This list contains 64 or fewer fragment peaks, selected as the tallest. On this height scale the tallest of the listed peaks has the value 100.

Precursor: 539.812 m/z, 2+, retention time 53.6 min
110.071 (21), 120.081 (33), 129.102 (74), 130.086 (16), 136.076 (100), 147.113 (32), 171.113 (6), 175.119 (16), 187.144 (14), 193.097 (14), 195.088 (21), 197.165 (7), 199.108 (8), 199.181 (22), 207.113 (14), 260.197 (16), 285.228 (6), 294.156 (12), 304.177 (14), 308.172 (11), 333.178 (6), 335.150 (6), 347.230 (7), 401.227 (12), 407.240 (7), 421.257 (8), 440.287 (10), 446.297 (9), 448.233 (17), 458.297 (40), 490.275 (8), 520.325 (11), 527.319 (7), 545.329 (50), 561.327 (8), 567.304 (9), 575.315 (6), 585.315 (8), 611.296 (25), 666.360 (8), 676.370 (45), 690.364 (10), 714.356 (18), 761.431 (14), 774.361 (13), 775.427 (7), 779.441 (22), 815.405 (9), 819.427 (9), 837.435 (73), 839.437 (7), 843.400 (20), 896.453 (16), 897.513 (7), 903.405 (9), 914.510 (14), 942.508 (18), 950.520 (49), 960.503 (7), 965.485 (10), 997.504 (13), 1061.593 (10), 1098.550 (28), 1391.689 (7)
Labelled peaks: 147.113 = y1, 260.197 = y2, 347.230 = y3, 446.297 = y4, 561.327 = y5, 690.364 = y6, 837.435 = y7, 950.520 = y8, 819.427 = b7, 129.102 = y1-18, 130.086 = y1-17, 120.081 = F immonium
Candidates:
1. KLFEDVSLK (99%)
Formula: C50H83N11O15
Theoretical neutral mass: 1077.6070 Da
Intensity explained: 29%
Bonds covered: 8 of 8
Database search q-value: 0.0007
Residues the ladder does not order: none
Probable co-eluting peptide: RFPPSEEYYLC(cam)R [z=3] - 175.119 = y1, 304.177 = b2, 335.150 = y2, 401.227 = b3, 448.233 = y3, 585.315 = b5, 611.296 = y4, 714.356 = b6, 774.361 = y5, 843.400 = b7, 903.405 = y6

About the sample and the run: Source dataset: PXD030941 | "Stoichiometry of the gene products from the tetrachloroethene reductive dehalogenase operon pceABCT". Enzyme used for proteolysis: trypsin. Run on Orbitrap Exploris 480.